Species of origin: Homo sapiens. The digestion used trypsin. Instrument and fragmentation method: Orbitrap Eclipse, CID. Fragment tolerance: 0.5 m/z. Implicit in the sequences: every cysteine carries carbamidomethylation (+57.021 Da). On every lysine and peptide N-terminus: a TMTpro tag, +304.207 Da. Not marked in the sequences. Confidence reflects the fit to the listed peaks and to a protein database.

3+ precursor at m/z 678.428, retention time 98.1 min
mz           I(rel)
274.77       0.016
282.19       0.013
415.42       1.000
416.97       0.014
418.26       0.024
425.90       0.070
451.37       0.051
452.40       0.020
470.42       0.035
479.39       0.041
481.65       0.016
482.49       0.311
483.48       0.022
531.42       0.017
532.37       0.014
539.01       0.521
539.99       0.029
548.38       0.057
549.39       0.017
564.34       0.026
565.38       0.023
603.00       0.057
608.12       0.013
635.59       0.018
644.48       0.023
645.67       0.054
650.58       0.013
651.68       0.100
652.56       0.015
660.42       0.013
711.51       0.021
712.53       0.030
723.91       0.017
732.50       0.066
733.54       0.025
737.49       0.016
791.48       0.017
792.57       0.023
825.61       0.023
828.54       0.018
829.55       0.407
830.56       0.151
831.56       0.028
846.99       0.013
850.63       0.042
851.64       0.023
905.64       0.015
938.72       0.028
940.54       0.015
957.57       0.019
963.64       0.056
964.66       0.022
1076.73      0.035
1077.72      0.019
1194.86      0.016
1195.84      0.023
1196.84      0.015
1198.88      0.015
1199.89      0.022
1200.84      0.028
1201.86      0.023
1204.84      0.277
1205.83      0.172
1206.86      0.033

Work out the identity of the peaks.
451.37 = y1, 548.38 = y2, 732.50 = y4, 829.55 = y5, 415.42 = y5^2+, 957.57 = y6, 479.39 = y6^2+, 850.63 = b5, 963.64 = b6, 482.49 = b6^2+, 1076.73 = b7, 539.01 = b7^2+, 1204.84 = b8, 603.00 = b8^2+, 651.68 = b9^2+, 470.42 = y6-18^2+, 452.40 = y1 isotope, 549.39 = y2 isotope, 733.54 = y4 isotope, 830.56 = y5 isotope, 851.64 = b5 isotope, 964.66 = b6 isotope, 1077.72 = b7 isotope, 1205.83 = b8 isotope

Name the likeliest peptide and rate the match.
ALTFLLLQPPSPK
ID confidence: 0.99
Competing matches: -

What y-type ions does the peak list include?
y1, y2, y4, y5 and y6.

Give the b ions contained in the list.
b5, b6, b7, b8 and b9.

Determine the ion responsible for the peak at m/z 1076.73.
The ion b7 accounts for m/z 1076.73: the first 7 residues (ALTFLLL), charge 1+.

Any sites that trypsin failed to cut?
It has none.